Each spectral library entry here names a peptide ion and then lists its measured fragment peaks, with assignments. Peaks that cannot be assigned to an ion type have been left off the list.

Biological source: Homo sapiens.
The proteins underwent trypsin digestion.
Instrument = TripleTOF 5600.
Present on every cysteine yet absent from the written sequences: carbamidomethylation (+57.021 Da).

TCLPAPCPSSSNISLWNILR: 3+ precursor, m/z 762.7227
175.117 (rel. int. 25) [y1],
472.224 (rel. int. 25) [b4],
515.321 (rel. int. 50) [y4],
701.406 (rel. int. 42) [y5],
800.341 (rel. int. 50) [b7],
814.497 (rel. int. 83) [y6],
872.439 (rel. int. 28) [y15^2],
901.519 (rel. int. 100) [y7],
1014.619 (rel. int. 59) [y8],
1215.694 (rel. int. 28) [y10],
1469.762 (rel. int. 28) [y13-NH3]
P(correct): 99%

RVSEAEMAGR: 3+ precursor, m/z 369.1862
102.056 (rel. int. 8) [imm. E],
104.056 (rel. int. 6) [imm. M],
173.092 (rel. int. 6) [int(EA-CO)],
175.121 (rel. int. 6) [y1],
201.088 (rel. int. 7) [int(EA)],
215.115 (rel. int. 6) [y2-NH3],
232.140 (rel. int. 13) [y2],
239.150 (rel. int. 6) [b2-NH3],
286.148 (rel. int. 8) [y3-NH3],
303.178 (rel. int. 77) [y3],
325.199 (rel. int. 11) [b3-H2O],
343.207 (rel. int. 11) [b3],
402.181 (rel. int. 6) [b7^2],
417.197 (rel. int. 6) [y4-NH3],
434.219 (rel. int. 100) [y4],
444.255 (rel. int. 18) [a4],
455.233 (rel. int. 6) [b4-NH3],
472.252 (rel. int. 91) [b4],
515.296 (rel. int. 14) [a5],
543.287 (rel. int. 72) [b5],
545.256 (rel. int. 27) [y5-H2O],
563.262 (rel. int. 31) [y5],
654.324 (rel. int. 6) [b6-H2O],
672.336 (rel. int. 70) [b6],
803.356 (rel. int. 8) [b7]
P(correct): 99%